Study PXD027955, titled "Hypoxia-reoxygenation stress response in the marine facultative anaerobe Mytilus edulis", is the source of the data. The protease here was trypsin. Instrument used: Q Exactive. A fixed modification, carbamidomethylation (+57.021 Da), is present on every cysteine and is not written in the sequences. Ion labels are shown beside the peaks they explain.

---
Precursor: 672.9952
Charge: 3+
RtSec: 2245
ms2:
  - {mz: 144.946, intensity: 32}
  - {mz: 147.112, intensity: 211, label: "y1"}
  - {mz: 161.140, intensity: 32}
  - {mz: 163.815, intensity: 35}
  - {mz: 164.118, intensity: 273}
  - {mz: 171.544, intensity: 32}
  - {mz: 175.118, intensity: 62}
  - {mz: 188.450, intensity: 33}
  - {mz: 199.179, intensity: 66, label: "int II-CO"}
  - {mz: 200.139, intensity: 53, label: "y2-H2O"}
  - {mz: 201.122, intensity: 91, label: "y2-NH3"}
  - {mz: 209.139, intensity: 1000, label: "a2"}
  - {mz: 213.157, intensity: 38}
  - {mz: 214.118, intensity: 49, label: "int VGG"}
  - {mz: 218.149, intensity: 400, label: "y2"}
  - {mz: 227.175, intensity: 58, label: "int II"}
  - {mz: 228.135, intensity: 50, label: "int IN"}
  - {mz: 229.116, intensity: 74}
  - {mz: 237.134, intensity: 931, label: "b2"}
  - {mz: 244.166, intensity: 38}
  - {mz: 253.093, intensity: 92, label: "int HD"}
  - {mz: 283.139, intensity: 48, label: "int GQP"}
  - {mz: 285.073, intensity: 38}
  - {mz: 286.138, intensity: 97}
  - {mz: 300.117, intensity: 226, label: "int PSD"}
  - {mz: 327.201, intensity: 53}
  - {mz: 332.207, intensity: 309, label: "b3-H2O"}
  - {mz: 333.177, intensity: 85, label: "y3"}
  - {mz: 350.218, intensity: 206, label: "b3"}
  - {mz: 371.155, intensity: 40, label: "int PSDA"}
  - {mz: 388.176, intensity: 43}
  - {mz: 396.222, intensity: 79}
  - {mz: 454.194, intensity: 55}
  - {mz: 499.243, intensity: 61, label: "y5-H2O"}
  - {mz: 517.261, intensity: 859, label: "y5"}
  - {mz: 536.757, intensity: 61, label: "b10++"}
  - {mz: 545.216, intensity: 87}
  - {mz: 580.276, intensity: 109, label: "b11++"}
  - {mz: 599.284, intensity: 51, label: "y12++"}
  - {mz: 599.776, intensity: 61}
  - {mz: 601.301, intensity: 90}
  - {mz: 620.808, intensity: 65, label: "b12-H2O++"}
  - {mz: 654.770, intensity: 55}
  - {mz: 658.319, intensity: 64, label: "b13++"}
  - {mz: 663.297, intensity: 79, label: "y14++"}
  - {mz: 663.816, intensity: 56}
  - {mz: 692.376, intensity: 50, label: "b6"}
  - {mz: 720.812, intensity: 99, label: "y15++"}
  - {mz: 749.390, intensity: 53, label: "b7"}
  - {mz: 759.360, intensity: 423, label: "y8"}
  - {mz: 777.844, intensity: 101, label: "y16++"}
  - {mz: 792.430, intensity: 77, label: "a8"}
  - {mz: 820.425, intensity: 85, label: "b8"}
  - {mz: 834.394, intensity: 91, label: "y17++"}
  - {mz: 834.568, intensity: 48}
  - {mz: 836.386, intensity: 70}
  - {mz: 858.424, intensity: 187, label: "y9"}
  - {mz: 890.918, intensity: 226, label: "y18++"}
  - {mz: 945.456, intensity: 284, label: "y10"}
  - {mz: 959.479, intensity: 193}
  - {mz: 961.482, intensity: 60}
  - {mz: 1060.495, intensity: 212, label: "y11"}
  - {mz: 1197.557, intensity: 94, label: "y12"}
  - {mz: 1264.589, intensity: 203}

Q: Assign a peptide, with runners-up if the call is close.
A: HVIINN[+0.9840]GAHDSVGGQPSDAK
Chance of being right: 95%

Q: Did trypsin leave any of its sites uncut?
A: The peptide contains none.

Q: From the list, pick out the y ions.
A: y1, y2, y3, y5, y8, y9, y10, y11, y12, y14, y15, y16, y17 and y18.

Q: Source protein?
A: 2-hydroxyacyl-CoA lyase 2 (MEDL_24594, A0A8S3RW58), residues 364 to 383; the same sequence is also encoded elsewhere (other genes: 1).